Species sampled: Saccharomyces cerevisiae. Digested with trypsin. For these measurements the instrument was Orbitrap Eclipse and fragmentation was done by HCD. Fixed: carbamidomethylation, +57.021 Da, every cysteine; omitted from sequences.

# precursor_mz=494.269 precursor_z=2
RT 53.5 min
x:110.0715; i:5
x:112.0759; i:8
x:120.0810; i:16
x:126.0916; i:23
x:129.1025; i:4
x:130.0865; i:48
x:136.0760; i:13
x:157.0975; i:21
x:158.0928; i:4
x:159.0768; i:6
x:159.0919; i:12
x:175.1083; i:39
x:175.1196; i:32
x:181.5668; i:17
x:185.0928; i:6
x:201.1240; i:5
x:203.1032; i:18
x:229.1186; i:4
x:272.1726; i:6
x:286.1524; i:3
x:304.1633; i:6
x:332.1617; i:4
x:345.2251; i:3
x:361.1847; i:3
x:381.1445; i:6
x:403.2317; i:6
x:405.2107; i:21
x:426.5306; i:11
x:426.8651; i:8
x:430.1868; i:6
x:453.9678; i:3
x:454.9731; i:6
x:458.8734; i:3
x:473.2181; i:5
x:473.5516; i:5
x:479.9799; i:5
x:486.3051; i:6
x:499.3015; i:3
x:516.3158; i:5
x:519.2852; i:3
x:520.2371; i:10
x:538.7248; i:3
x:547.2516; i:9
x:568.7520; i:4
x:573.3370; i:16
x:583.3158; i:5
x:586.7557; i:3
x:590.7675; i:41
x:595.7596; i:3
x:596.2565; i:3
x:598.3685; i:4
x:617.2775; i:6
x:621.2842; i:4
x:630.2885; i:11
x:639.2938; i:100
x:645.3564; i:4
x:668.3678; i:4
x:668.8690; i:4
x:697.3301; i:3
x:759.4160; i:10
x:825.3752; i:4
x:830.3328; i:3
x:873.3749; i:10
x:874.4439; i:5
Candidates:
1. LDWSTIPR, 90%
Modifications: none
Molecular formula: C45H70N12O13
Share of listed intensity explained: 15%
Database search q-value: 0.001
Protein's organism: Saccharomyces cerevisiae
Observed mass: 986.523 Da
Fragment matches:
x:110.0715; i:5; annotation:n/a
x:112.0759; i:8; annotation:n/a
x:120.0810; i:16; annotation:n/a
x:126.0916; i:23; annotation:n/a
x:129.1025; i:4; annotation:n/a
x:130.0865; i:48; annotation:n/a
x:136.0760; i:13; annotation:n/a
x:157.0975; i:21; annotation:n/a
x:158.0928; i:4; annotation:y1-17
x:159.0768; i:6; annotation:n/a
x:159.0919; i:12; annotation:imm W
x:175.1083; i:39; annotation:n/a
x:175.1196; i:32; annotation:y1
x:181.5668; i:17; annotation:n/a
x:185.0928; i:6; annotation:n/a
x:201.1240; i:5; annotation:a2
x:203.1032; i:18; annotation:n/a
x:229.1186; i:4; annotation:b2
x:272.1726; i:6; annotation:y2
x:286.1524; i:3; annotation:n/a
x:304.1633; i:6; annotation:n/a
x:332.1617; i:4; annotation:n/a
x:345.2251; i:3; annotation:n/a
x:361.1847; i:3; annotation:n/a
x:381.1445; i:6; annotation:n/a
x:403.2317; i:6; annotation:n/a
x:405.2107; i:21; annotation:n/a
x:426.5306; i:11; annotation:n/a
x:426.8651; i:8; annotation:n/a
x:430.1868; i:6; annotation:n/a
x:453.9678; i:3; annotation:n/a
x:454.9731; i:6; annotation:n/a
x:458.8734; i:3; annotation:n/a
x:473.2181; i:5; annotation:n/a
x:473.5516; i:5; annotation:n/a
x:479.9799; i:5; annotation:n/a
x:486.3051; i:6; annotation:y4
x:499.3015; i:3; annotation:n/a
x:516.3158; i:5; annotation:n/a
x:519.2852; i:3; annotation:n/a
x:520.2371; i:10; annotation:n/a
x:538.7248; i:3; annotation:n/a
x:547.2516; i:9; annotation:n/a
x:568.7520; i:4; annotation:n/a
x:573.3370; i:16; annotation:y5
x:583.3158; i:5; annotation:n/a
x:586.7557; i:3; annotation:n/a
x:590.7675; i:41; annotation:n/a
x:595.7596; i:3; annotation:n/a
x:596.2565; i:3; annotation:n/a
x:598.3685; i:4; annotation:n/a
x:617.2775; i:6; annotation:n/a
x:621.2842; i:4; annotation:n/a
x:630.2885; i:11; annotation:n/a
x:639.2938; i:100; annotation:n/a
x:645.3564; i:4; annotation:n/a
x:668.3678; i:4; annotation:n/a
x:668.8690; i:4; annotation:n/a
x:697.3301; i:3; annotation:n/a
x:759.4160; i:10; annotation:y6
x:825.3752; i:4; annotation:n/a
x:830.3328; i:3; annotation:n/a
x:873.3749; i:10; annotation:n/a
x:874.4439; i:5; annotation:y7